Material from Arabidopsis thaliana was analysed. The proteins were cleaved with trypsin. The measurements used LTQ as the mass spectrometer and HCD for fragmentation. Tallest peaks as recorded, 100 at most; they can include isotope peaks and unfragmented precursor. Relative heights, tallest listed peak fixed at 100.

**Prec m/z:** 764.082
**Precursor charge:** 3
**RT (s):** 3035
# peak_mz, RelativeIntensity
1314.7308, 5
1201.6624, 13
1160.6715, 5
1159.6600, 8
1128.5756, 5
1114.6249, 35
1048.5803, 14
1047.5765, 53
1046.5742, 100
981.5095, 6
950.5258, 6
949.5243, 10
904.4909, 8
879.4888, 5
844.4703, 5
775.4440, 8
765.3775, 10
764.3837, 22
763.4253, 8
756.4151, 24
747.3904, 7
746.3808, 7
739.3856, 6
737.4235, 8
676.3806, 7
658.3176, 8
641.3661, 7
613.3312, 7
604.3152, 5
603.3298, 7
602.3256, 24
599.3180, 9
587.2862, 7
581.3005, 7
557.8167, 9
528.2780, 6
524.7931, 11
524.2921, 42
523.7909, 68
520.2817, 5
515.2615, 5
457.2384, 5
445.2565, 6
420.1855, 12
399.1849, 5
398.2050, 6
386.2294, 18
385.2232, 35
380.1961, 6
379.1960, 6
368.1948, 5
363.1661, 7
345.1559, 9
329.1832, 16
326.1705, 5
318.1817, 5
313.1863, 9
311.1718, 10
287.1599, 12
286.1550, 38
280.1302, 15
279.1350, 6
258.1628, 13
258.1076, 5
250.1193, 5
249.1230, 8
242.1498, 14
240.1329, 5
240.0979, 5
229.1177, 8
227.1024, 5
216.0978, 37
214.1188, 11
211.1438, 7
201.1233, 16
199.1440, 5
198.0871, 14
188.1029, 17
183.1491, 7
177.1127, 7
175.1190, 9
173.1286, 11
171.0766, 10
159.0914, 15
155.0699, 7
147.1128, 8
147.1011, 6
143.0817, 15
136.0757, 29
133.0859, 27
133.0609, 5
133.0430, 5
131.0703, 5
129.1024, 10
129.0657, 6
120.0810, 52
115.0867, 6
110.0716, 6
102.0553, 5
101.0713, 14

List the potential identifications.
NTFGLAAAGSLQIPPLHPATSAR
P(correct): 0.99

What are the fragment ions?
101.0713 immonium Q | 110.0716 immonium H | 120.0810 immonium F | 175.1190 y1 | 188.1029 a2 | 198.0871 b2-H2O | 214.1188 int(AAA) | 216.0978 b2 | 242.1498 int(GLA) | 311.1718 int(SLQ-H2O) | 313.1863 int(GLAA) | 318.1817 int(FGL) | 329.1832 int(SLQ) | 345.1559 b3-H2O | 363.1661 b3 | 420.1855 b4 | 445.2565 int(PPLH) | 515.2615 b5-H2O | 523.7909 y10++ | 524.2921 y10++ isotope | 524.7931 y10++ 2nd isotope | 587.2862 b6-NH3 | 602.3256 y6 | 603.3298 y6 isotope | 604.3152 b6 | 658.3176 b7-NH3 | 739.3856 y7 | 746.3808 b8 | 879.4888 y18++ | 949.5243 y9 | 950.5258 y9 isotope | 1046.5742 y10 | 1047.5765 y10 isotope | 1048.5803 y10 2nd isotope | 1159.6600 y11 | 1160.6715 y11 isotope

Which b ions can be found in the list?
b2, b3, b4, b6 and b8.

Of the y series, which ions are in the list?
y1, y6, y7, y9, y10, y11 and y18.

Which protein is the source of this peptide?
Beta-adaptin-like protein B (BETAB-AD, Q9SUS3), residues 716 to 738 (other genes whose proteins hold it: 3).

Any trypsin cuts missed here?
No.